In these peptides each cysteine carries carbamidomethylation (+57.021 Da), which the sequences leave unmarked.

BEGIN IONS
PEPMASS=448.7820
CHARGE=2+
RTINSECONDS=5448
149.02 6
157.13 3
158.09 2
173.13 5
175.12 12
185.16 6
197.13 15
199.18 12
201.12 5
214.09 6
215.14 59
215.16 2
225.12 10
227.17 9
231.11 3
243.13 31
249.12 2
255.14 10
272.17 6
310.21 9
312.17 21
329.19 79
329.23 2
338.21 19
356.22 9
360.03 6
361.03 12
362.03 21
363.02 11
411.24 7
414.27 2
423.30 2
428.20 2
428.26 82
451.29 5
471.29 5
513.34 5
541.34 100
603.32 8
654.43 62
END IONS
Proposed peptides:
#1 ELILVGPR: 99%
Formula: C41H73N11O11; Matched intensity: 80%; Cleavages seen: 6 of 7; Precursor neutral mass: 895.549 Da; Stretches of unproven order: E1-L2
Interpreted peaks: 158.09 [y(1)-NH3]; 175.12 [y(1)]; 199.18 [int LI-CO]; 215.14 [a(2)]; 225.12 [b(2)-H2O]; 227.17 [int LI]; 243.13 [b(2)]; 255.14 [y(2)-NH3]; 272.17 [y(2)]; 312.17 [y(3)-NH3]; 329.19 [y(3)]; 338.21 [b(3)-H2O]; 356.22 [b(3)]; 411.24 [y(4)-NH3]; 428.26 [y(4)]; 451.29 [b(4)-H2O]; 541.34 [y(5)]; 654.43 [y(6)]

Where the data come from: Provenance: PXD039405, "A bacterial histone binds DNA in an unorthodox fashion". Recorded for this sample: organism: Bdellovibrio bacteriovorus; material: cells; extract: whole cell extract; method: Q Exactive, HCD, 120 min gradient. Digestion of the proteins employed trypsin. Fragmentation = HCD.